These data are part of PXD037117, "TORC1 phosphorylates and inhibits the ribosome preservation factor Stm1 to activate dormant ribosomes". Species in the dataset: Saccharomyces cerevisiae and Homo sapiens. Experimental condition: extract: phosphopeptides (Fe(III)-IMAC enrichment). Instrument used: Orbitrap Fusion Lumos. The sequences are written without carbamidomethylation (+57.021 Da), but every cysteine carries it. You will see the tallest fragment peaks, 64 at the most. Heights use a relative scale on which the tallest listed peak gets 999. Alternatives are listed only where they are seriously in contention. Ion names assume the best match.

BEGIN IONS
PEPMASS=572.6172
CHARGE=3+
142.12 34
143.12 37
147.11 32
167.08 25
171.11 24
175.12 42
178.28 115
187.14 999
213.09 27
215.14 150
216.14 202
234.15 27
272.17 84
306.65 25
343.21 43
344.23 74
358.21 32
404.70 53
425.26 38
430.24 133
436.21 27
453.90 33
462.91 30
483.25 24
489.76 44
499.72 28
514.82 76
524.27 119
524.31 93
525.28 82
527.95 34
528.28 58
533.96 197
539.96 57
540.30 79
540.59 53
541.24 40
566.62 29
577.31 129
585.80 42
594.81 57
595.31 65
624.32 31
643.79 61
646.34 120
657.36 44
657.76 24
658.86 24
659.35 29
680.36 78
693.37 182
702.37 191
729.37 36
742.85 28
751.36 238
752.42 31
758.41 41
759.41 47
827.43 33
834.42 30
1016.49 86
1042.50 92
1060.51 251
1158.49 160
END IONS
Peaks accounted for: y1 at 175.12, y2 at 272.17, y3 at 343.21, y4 at 430.24, y5 at 577.31, y10 at 1158.49, y13 2+ at 751.36, b2 at 215.14, y6-H3PO4 at 646.34, y8-H3PO4 at 834.42, y10-H3PO4 at 1060.51, y12-H3PO4 2+ at 658.86, y13-H3PO4 2+ at 702.37, y13-NH3 2+ at 742.85, a2 at 187.14, precursor-H3PO4 3+ at 539.96, precursor-H2O 3+ at 566.62, SK internal at 216.14, SKK internal at 344.23, precursor-H3PO4 3+ isotope at 540.30, y12-H3PO4 2+ isotope at 659.35
Likeliest peptide: TISKKPESTS[Phospho]FSAPR (prob. 80%); alternatively TISKKPES[Phospho]TSFSAPR (prob. 10%)
The peaks do not settle the modification site.
Precursor neutral mass: 1714.830 Da